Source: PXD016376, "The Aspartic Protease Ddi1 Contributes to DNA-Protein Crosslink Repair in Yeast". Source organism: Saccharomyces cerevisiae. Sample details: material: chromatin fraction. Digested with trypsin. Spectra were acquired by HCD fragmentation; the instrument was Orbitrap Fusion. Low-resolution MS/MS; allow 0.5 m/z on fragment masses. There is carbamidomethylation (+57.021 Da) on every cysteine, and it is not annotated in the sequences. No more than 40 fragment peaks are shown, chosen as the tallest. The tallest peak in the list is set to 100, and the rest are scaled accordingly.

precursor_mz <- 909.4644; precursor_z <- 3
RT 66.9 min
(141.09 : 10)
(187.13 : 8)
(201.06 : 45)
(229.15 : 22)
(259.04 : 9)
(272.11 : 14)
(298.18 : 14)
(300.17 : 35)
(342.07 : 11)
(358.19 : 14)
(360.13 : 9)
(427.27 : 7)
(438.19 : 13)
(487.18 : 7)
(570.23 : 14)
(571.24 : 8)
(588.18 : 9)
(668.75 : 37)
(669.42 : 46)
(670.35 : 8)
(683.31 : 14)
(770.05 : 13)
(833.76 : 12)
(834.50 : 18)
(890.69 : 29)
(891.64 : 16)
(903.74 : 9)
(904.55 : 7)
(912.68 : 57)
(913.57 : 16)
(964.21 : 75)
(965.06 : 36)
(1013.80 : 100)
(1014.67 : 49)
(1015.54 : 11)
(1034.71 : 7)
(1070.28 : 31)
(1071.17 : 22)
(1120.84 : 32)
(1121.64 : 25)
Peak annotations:
y17 2+	1013.80
y16 2+	964.21
a2	201.06
y11 2+	668.75
y19 2+	1120.84
y18 2+	1070.28
y15 2+	890.69
b2	229.15
b5-H2O	570.23
b3	358.19
b6-H2O	683.31
y2	298.18
y13 2+	770.05
y21 3+ or y14 2+	833.76
parent-H2O 3+	903.74
b5	588.18
b4	487.18
y3	427.27
Top hit: DIEETIVFLQSDPSR[Label:13C(6)15N(4)]PAYVEEIR[Label:13C(6)15N(4)] 0.99
Modifications: a heavy SILAC label on R15 and a heavy SILAC label on R23 | Elemental formula: C108[13C]12H188N22[15N]8O41 | Cleavages seen: 11 of 22 | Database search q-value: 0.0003 | From protein: Pentafunctional AROM polypeptide (ARO1, P08566) | Neutral mass: 2725.371 Da